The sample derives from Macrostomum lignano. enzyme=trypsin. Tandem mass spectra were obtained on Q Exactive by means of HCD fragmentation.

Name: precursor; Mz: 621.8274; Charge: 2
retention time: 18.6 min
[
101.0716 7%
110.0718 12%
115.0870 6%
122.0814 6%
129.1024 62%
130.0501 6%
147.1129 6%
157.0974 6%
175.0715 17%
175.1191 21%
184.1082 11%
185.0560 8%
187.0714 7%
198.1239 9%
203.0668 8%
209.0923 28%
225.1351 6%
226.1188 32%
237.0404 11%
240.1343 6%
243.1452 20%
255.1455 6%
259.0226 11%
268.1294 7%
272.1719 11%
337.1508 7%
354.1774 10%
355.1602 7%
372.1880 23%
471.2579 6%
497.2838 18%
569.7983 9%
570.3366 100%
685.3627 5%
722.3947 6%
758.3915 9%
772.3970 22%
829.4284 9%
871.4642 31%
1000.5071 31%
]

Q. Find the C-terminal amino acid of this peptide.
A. R (arginine).

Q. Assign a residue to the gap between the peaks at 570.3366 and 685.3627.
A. It works out to 115.0261, which fits aspartate (D) (residue mass 115.0269).

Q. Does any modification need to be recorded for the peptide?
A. Modifications to report: none.

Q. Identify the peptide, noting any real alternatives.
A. NKEVSDPAQVR (prob. 0.99)

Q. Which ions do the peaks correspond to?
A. imm(Q) = 101.0716; int SD-CO = 175.0715; y1 = 175.1191; int SD-H2O = 185.0560; int SD = 203.0668; b2-H2O = 225.1351; b2-NH3 = 226.1188; b2 = 243.1452; b3-H2O = 354.1774; b3-NH3 = 355.1602; b3 = 372.1880; b4 = 471.2579; y5 = 570.3366; y6 = 685.3627; y7 = 772.3970; y8 = 871.4642; y9 = 1000.5071

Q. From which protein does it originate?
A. Complex 1 LYR protein domain-containing protein (BOX15_Mlig017726g2, A0A267H595), residues 44 to 54 (not unique: other genes encoding it, 1).

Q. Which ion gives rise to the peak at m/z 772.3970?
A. m/z 772.3970: y7, the last 7 residues (SDPAQVR), charge 1+.

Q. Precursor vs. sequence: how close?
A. Against the calculated m/z of 621.8255, the error is +3.1 ppm.

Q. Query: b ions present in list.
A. b2, b3 and b4.